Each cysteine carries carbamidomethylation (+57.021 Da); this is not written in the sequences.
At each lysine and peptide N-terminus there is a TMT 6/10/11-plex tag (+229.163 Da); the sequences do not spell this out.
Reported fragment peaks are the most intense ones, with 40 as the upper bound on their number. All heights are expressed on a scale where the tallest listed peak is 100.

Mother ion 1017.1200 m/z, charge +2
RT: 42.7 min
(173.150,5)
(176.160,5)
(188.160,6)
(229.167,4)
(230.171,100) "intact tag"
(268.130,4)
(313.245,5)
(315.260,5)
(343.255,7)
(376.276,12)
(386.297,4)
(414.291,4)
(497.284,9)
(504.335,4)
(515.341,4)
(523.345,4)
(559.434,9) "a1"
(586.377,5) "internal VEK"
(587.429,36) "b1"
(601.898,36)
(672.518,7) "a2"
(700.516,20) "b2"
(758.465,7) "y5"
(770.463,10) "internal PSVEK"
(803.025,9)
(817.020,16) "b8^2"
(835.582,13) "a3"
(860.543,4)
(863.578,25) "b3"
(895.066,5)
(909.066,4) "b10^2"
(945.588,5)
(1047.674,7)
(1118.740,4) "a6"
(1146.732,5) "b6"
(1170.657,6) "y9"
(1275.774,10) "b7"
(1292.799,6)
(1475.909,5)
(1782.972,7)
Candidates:
  KLYPSVEKPSTP (0.99)
Modified residues: only the fixed ones | Formula: C86[13C]12H160N17[15N]3O25 | Precursor mass error: +3.8 ppm | Explained intensity: 63% | Cleavages seen: 7 of 11 | Protein: Mitochondrial fission process protein 1 (Mtfp1, Q9CRB8) | Location: 155-166 | Species: Mus musculus

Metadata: Biological source: Mus musculus. Sample details: material: skeletal muscle. Digestion: trypsin. Analysis was carried out on Q Exactive HF.